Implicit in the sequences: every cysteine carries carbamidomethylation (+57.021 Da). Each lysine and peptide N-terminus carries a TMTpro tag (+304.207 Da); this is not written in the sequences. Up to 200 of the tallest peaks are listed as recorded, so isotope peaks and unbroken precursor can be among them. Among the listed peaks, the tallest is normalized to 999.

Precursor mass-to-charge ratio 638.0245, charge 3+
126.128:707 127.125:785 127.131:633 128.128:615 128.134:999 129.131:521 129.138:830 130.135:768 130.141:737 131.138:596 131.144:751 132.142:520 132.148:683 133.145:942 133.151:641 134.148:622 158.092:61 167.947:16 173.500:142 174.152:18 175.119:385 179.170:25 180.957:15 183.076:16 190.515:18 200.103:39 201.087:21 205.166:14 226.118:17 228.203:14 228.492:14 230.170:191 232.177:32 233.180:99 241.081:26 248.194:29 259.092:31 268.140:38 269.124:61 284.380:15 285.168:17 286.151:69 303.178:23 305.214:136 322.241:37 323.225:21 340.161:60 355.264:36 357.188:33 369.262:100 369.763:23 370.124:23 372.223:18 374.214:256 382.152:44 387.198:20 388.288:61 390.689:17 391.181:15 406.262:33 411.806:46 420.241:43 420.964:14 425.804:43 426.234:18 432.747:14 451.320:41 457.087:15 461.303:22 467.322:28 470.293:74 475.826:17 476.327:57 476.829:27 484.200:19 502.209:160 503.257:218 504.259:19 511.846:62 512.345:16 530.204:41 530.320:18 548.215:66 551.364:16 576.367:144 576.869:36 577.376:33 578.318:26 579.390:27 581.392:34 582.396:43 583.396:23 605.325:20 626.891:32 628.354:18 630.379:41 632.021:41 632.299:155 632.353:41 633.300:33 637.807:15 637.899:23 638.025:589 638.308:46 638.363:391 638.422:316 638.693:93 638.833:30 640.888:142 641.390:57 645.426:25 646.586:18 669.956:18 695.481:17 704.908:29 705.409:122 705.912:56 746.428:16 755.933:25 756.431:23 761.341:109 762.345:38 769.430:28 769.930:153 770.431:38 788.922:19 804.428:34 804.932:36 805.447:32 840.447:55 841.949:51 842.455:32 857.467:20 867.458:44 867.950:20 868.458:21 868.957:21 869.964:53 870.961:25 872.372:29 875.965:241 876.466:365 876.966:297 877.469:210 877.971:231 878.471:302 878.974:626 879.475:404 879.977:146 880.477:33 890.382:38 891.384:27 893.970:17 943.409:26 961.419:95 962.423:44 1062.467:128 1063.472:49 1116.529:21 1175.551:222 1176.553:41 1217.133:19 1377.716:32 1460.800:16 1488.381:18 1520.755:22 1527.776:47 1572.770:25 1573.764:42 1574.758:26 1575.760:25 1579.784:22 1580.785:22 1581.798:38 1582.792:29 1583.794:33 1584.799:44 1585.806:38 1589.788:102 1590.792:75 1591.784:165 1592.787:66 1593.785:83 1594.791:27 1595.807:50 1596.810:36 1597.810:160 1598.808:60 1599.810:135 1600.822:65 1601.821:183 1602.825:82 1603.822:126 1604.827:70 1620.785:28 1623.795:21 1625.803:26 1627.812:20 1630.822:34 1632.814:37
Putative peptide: KLTAEEEEAQR, 99%
Calculated monoisotopic mass: 1911.0559 Da | Error: -2.2 ppm | Backbone bonds with an ion: 10 of 10 | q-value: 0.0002 | Species: Rattus norvegicus | Stretches of unproven order: none
Peak labels:
ion	m/z
y1 +R	175.119
y2 +Q	303.178
y3 +A	374.214
y4 +E	503.257
y5 +E	632.299
y6 +E	761.341
y7 +E	890.382
y8 +A	961.419
y9 +T	1062.467
y10 +L	1175.551
b1^2 +K	369.262
b2^2 +L	425.804
b3^2 +T	476.327
b4^2 +A	511.846
b5^2 +E	576.367
b6^2 +E	640.888
b7^2 +E	705.409
b8^2 +E	769.930
b9^2 +A	805.447
y1-NH3	158.092
y2-H2O	285.168
y2-NH3	286.151
y3-NH3	357.188
y7-H2O	872.372
y8-H2O	943.409
b3-H2O^2	467.322
parent-H2O^3	632.021
parent^3	638.025
tag ion	305.214
reporter	126.128
reporter	127.125
reporter	127.131
reporter	128.128
reporter	128.134
reporter	129.131
reporter	129.138
reporter	130.135
reporter	130.141
reporter	131.138
reporter	131.144
reporter	132.142
reporter	132.148
reporter	133.145
reporter	133.151
reporter	134.148
b1^2 iso1	369.763
b3^2 iso1	476.829
y4 iso1	504.259
b4^2 iso1	512.345
b5^2 iso1	576.869
b5^2 iso2	577.376
parent-H2O^3 iso1	632.353
y5 iso1	633.300
parent^3 iso1	638.363
parent^3 iso2	638.693
b6^2 iso1	641.390
b7^2 iso1	705.912
y6 iso1	762.345
b8^2 iso1	770.431
y7 iso1	891.384
y8 iso1	962.423
y9 iso1	1063.472
y10 iso1	1176.553

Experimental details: Source species: Rattus norvegicus. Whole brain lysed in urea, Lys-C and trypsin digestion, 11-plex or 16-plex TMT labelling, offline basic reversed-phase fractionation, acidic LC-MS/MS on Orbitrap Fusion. Sample conditions: material: whole brain. Proteins were cut into peptides with trypsin. Mass spectrometer: Orbitrap Fusion. Fragmentation method: HCD.